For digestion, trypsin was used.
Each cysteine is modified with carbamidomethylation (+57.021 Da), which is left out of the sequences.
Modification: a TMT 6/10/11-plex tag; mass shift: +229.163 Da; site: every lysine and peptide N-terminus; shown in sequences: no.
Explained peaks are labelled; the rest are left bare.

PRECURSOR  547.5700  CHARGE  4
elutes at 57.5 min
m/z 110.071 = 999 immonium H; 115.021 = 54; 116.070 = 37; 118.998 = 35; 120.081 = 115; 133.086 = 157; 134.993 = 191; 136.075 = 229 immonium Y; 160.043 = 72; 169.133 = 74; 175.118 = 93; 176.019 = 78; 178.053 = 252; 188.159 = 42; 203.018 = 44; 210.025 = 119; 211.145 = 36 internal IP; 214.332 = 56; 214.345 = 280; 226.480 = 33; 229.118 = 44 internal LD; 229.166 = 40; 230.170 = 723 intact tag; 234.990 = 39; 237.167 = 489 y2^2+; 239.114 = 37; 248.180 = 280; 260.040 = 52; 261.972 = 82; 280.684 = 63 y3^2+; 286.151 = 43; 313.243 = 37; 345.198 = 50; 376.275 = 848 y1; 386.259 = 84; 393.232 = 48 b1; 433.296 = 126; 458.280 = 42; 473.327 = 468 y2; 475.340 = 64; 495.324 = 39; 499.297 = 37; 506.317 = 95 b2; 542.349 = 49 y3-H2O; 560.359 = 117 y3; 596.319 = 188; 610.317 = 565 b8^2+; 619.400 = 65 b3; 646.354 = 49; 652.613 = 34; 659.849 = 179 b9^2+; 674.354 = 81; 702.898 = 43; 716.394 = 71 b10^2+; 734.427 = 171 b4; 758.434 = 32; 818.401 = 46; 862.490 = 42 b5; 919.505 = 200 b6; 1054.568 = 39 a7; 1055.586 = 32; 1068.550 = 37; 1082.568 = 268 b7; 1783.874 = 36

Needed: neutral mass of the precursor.
Using (m/z − 1.00728) × 4, the mass is 2186.251 Da.

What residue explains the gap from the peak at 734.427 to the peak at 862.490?
Measured gap 128.063 versus residue mass 128.059: a match to glutamine (Q).

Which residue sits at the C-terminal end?
K, lysine.

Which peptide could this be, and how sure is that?
YLLDQGYHVIPVSPK 99%

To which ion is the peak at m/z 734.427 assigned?
Ion: b4. m/z: 734.427. Corresponds to the first 4 residues (YLLD), charge 1+.

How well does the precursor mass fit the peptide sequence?
Compared with the calculated m/z (547.5699), the error amounts to +0.2 ppm.

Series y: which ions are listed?
y1, y2 and y3.

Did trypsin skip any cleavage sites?
None present.